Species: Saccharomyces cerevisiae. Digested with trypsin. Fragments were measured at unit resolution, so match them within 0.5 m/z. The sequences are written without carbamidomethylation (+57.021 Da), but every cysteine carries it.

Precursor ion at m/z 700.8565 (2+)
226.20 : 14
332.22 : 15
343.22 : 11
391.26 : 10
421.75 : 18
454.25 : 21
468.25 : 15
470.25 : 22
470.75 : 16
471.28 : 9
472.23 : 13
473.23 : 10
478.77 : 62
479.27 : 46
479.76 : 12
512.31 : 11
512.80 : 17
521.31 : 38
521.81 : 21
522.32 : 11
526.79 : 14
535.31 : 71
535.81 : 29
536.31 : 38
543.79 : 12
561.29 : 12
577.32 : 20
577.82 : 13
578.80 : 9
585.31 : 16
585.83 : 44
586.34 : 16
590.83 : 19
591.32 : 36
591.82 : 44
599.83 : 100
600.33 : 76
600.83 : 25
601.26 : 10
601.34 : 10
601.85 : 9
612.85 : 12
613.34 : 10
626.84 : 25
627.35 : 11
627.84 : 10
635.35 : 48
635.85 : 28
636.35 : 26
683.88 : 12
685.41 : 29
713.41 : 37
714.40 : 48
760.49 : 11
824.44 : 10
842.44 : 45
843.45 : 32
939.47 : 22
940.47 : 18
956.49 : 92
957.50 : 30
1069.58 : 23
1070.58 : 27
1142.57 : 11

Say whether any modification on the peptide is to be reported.
No, there is none to report.

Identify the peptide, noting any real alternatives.
KPMNEIENLEAL
Posterior probability: 99%
Other possibilities: none

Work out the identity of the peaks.
b2 at 226.20 | y3 at 332.22 | b4-NH3 at 454.25 | b4 at 471.28 | b8++ at 478.77 | b9++ at 535.31 | b10++ at 599.83 | b5 at 600.33 | b11++ at 635.35 | a6 at 685.41 | b6 at 713.41 | b7-H2O at 824.44 | b7 at 842.44 | b8-NH3 at 939.47 | b8 at 956.49 | b8 isotope at 957.50 | b9 at 1069.58